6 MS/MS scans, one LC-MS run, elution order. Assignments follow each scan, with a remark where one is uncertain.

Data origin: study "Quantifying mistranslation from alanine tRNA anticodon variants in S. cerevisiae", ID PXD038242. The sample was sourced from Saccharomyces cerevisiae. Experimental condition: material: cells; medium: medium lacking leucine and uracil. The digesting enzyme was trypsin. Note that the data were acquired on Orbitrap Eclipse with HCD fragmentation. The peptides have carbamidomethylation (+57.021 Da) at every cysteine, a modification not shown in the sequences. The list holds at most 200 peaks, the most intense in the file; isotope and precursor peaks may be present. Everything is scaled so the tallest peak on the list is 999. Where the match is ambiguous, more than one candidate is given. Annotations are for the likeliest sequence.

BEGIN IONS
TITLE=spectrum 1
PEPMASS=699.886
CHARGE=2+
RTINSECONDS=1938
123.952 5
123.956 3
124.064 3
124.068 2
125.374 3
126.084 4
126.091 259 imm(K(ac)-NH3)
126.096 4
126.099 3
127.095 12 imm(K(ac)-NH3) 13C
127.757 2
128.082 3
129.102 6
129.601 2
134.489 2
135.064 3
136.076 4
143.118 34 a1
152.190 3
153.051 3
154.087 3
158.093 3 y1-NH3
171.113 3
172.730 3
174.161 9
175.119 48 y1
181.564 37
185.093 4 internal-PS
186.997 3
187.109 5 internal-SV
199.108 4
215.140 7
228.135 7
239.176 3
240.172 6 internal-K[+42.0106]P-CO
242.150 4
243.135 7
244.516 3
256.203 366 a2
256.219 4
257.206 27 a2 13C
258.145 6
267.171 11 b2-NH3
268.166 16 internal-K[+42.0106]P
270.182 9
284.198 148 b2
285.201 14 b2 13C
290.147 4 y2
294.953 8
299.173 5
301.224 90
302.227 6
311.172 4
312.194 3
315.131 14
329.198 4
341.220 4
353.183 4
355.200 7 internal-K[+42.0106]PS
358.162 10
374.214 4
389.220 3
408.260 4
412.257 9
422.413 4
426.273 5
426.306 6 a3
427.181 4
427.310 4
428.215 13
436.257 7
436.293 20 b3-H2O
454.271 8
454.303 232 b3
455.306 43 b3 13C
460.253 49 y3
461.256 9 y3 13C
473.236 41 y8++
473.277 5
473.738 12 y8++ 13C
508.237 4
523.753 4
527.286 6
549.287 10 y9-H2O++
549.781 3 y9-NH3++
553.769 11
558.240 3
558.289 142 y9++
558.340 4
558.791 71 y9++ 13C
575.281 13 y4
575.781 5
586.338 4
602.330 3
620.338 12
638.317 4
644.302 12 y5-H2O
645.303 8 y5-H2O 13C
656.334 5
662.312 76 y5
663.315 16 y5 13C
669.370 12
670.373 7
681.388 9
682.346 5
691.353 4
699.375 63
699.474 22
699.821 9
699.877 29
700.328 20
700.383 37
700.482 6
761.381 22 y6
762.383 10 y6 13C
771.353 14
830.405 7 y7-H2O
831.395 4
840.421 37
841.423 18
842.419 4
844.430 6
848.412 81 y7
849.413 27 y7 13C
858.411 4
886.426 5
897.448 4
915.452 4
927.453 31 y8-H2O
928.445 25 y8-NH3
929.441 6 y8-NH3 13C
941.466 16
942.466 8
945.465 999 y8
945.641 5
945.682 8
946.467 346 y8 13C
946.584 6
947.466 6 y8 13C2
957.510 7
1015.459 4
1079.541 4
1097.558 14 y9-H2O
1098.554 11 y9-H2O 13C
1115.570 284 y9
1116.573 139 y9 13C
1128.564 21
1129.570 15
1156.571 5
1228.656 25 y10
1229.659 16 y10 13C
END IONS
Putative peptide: K[+42.0106]IK[+42.0106]PSVSDK[+42.0106]DR (prob. 90%)

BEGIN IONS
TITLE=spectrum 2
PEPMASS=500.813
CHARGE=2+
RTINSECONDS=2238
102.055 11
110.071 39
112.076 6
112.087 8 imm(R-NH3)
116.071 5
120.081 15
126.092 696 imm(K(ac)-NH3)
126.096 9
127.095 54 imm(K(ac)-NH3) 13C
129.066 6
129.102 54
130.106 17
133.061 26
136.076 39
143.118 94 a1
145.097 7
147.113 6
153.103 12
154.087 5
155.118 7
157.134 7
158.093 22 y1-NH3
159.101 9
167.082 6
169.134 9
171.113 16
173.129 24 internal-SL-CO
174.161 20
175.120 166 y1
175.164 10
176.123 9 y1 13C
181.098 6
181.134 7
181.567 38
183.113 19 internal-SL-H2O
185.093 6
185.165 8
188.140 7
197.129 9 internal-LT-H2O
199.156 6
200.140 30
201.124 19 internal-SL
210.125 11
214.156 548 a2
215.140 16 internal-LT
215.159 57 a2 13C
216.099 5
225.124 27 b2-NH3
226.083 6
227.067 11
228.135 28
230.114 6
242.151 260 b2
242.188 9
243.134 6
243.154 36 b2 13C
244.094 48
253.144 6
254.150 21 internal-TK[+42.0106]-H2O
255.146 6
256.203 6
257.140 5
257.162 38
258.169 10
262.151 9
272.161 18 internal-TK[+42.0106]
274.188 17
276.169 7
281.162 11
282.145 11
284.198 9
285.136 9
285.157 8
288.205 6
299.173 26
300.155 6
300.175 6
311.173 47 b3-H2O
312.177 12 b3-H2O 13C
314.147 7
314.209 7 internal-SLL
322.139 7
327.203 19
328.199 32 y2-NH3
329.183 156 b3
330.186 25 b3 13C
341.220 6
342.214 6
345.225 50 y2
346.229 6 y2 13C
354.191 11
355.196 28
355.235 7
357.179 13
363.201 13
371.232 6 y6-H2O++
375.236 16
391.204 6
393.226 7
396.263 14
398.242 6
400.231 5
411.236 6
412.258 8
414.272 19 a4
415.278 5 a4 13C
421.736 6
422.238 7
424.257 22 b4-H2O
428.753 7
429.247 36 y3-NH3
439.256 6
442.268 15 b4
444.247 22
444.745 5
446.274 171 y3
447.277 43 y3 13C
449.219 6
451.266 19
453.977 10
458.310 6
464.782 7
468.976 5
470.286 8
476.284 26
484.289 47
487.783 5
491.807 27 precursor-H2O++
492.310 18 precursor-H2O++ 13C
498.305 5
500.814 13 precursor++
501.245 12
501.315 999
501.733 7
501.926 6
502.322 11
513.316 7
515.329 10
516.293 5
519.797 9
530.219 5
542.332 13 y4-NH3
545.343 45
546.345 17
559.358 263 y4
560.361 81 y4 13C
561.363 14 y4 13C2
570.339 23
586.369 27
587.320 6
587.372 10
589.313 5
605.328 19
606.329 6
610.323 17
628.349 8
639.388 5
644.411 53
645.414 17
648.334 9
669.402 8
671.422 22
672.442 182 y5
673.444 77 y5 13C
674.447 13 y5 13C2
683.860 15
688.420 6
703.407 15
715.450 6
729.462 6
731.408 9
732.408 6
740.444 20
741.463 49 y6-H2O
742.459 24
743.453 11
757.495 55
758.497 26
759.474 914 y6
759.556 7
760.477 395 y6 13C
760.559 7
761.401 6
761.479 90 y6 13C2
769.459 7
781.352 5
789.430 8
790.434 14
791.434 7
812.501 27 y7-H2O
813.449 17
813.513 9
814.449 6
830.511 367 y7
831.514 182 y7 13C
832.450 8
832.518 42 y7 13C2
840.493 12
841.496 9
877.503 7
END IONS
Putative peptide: K[+42.0106]ASLLTK[+42.0106]R (prob. 90%)

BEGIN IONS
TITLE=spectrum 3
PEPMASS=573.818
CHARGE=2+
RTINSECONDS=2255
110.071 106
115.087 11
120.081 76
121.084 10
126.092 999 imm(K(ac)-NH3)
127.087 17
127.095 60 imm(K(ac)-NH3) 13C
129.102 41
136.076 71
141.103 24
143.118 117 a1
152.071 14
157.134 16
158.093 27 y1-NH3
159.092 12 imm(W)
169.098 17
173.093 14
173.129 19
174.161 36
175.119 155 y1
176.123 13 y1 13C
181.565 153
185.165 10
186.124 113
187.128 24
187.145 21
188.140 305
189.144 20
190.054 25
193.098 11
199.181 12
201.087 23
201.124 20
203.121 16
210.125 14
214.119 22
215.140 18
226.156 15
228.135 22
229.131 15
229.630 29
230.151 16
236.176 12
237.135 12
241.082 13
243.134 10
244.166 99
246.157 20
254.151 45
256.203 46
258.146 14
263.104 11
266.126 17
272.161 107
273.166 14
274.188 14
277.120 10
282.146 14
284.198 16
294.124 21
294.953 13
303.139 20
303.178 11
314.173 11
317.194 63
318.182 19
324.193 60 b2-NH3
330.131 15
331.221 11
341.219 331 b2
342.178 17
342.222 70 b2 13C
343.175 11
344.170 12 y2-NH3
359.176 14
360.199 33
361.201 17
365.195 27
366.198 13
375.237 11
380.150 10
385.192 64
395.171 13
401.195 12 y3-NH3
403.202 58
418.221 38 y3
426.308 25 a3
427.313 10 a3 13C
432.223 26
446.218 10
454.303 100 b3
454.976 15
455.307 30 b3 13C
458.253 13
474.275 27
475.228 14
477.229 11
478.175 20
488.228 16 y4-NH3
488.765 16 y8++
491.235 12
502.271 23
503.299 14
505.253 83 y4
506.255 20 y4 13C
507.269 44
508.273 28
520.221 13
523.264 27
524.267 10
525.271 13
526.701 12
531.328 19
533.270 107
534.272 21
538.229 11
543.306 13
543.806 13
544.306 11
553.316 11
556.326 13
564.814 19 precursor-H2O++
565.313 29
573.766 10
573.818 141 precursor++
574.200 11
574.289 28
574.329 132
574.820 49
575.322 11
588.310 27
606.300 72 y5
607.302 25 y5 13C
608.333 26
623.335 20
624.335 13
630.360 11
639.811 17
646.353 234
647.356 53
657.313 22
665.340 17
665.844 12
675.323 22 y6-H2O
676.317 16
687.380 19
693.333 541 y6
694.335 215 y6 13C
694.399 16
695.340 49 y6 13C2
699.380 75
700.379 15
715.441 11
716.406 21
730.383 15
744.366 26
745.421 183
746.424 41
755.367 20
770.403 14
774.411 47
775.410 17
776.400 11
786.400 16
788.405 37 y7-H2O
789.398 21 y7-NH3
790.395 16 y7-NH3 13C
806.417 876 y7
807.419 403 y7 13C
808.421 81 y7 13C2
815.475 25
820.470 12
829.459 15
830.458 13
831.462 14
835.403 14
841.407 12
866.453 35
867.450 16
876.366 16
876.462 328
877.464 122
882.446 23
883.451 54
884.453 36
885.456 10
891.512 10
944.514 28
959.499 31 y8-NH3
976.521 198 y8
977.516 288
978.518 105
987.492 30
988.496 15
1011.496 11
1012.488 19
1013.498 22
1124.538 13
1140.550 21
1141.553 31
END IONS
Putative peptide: K[+42.0106]K[+42.0106]ISTSGWR (prob. 90%)

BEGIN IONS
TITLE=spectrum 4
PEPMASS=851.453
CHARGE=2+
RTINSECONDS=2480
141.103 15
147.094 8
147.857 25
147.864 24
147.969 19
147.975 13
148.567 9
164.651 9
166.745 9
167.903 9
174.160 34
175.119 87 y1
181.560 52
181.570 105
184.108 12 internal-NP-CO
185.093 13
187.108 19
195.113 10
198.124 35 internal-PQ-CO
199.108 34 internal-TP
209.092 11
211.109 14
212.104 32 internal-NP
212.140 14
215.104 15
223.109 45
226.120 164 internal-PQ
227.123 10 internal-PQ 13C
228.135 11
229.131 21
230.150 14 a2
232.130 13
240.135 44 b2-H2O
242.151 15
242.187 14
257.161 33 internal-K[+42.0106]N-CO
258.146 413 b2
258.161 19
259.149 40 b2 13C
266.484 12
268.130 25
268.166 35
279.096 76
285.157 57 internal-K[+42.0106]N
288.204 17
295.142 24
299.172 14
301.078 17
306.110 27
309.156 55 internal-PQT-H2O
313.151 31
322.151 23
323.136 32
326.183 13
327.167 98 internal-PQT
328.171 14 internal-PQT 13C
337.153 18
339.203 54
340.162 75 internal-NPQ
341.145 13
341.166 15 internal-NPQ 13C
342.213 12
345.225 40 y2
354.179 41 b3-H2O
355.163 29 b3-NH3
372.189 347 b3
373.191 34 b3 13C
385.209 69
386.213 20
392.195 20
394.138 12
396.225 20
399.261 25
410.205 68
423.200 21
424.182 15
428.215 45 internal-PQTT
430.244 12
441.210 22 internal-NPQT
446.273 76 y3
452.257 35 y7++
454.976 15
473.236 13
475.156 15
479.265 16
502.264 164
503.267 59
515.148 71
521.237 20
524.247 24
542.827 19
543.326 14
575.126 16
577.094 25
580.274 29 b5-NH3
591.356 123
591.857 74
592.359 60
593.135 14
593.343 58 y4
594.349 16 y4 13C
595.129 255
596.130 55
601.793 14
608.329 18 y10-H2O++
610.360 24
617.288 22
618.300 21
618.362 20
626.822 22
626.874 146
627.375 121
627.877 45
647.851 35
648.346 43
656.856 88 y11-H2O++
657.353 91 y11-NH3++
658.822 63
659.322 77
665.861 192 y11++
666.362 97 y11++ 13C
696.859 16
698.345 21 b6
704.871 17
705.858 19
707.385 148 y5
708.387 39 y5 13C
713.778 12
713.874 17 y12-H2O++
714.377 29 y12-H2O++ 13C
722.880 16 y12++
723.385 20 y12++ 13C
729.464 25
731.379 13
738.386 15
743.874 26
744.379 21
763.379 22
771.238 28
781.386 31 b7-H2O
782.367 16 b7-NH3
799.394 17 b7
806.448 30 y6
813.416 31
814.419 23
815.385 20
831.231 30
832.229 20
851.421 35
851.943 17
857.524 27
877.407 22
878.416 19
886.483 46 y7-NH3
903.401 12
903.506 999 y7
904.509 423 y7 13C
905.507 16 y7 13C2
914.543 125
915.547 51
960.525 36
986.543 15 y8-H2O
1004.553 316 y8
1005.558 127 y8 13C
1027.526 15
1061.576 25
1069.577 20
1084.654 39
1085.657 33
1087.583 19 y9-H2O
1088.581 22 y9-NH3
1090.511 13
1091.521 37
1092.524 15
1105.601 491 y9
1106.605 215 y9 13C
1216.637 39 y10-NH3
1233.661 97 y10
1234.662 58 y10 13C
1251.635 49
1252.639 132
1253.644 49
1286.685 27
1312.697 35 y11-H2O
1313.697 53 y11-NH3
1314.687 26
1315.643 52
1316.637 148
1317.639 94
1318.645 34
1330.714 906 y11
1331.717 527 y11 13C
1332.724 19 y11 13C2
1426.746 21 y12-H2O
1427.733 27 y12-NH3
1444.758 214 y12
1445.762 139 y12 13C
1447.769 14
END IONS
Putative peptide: SK[+42.0106]NPQTTPVNFTK[+42.0106]R (prob. 90%)

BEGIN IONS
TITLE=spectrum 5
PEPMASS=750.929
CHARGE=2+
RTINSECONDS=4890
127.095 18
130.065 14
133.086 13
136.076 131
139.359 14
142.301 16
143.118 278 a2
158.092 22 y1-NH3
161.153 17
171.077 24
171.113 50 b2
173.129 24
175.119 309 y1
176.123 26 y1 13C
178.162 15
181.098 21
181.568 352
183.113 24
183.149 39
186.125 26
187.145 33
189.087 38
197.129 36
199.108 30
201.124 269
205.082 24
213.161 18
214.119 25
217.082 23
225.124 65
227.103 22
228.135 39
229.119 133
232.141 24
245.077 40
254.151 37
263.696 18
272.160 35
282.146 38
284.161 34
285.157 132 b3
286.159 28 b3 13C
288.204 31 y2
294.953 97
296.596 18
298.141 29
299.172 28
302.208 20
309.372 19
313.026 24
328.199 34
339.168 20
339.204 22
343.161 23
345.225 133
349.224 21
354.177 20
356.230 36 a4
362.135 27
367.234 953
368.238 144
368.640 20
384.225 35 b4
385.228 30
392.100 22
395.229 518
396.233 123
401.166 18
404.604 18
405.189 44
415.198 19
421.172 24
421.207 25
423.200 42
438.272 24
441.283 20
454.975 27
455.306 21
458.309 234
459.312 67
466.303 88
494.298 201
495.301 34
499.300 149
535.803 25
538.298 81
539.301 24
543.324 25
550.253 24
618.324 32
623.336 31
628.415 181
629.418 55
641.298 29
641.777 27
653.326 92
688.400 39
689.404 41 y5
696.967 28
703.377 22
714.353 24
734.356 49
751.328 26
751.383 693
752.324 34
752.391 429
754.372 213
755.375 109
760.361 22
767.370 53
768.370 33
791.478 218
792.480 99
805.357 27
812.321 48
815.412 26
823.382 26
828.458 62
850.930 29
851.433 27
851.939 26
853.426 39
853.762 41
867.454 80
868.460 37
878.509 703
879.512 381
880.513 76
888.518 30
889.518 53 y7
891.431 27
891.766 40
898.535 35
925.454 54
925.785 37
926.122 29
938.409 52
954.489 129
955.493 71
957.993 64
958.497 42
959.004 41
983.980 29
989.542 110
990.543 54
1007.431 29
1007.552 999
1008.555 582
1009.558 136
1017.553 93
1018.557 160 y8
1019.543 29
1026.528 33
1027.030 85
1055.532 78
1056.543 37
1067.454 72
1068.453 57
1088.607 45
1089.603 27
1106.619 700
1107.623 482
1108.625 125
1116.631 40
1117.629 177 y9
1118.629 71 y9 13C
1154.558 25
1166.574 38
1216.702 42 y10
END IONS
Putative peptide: GINVVETVK[+43.0058]ETLR (prob. 40%)

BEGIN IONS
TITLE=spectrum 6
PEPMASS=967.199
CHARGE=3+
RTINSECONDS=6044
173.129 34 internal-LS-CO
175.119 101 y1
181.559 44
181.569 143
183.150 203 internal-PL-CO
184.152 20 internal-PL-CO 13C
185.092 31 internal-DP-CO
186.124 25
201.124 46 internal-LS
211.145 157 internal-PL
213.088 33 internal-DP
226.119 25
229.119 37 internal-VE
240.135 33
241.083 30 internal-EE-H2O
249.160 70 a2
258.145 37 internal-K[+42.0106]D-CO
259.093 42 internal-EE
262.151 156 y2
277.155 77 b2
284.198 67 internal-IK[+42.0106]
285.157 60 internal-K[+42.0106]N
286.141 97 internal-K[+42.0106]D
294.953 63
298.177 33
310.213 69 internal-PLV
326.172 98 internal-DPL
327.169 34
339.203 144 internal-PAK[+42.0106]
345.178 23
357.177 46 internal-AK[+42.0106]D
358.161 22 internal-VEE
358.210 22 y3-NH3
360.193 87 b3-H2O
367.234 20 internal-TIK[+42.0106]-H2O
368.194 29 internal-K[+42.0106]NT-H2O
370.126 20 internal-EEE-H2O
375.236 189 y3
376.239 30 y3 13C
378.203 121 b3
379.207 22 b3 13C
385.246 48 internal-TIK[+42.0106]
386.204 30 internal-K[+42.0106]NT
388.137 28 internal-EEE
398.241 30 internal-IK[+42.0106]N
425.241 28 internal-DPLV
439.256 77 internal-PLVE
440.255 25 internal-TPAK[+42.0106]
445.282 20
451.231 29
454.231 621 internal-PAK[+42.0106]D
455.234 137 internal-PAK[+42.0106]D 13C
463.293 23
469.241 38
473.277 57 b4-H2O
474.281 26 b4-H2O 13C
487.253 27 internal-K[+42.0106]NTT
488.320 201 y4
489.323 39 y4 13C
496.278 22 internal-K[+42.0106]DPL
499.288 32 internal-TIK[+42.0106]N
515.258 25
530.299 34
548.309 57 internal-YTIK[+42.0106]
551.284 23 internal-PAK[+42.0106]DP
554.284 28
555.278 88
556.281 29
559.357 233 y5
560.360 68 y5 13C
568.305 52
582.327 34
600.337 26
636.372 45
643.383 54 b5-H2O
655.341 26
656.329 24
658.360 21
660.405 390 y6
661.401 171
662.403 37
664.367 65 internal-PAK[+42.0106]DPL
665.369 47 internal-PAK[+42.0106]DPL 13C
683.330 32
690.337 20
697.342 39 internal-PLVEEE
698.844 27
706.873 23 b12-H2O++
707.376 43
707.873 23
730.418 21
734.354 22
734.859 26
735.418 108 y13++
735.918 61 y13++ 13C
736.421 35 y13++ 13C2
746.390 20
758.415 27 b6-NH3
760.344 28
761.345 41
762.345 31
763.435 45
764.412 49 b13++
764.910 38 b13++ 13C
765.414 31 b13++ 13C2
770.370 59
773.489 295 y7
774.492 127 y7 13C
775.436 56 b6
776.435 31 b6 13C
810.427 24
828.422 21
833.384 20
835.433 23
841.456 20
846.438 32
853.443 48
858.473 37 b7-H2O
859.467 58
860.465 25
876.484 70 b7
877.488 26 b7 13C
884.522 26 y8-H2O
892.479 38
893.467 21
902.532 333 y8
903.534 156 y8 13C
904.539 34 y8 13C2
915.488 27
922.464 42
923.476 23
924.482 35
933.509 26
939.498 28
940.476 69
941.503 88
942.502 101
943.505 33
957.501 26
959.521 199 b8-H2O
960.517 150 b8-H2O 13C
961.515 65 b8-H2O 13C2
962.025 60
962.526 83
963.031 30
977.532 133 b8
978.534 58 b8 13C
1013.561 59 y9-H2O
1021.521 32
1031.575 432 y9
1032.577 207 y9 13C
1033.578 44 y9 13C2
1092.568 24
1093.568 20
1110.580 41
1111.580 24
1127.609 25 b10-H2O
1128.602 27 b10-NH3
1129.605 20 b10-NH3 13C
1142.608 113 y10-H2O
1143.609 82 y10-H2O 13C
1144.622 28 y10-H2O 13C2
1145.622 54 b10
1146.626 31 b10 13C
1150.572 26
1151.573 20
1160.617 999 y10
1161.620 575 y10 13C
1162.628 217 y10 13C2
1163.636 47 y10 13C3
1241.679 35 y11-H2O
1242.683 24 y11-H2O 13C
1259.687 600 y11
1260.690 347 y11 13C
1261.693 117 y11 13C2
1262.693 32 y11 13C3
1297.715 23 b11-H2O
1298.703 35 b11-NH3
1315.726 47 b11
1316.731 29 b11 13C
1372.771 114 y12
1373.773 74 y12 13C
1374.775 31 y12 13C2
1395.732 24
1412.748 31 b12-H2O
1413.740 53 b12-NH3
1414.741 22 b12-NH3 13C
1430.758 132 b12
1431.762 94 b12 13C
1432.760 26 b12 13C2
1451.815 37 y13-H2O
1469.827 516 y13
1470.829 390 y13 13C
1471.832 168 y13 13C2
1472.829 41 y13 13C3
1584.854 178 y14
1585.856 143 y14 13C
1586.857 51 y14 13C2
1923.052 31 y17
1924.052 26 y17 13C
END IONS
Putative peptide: LYTIK[+42.0106]NTTPAK[+42.0106]DPLVEEELTALLSR (prob. 85%)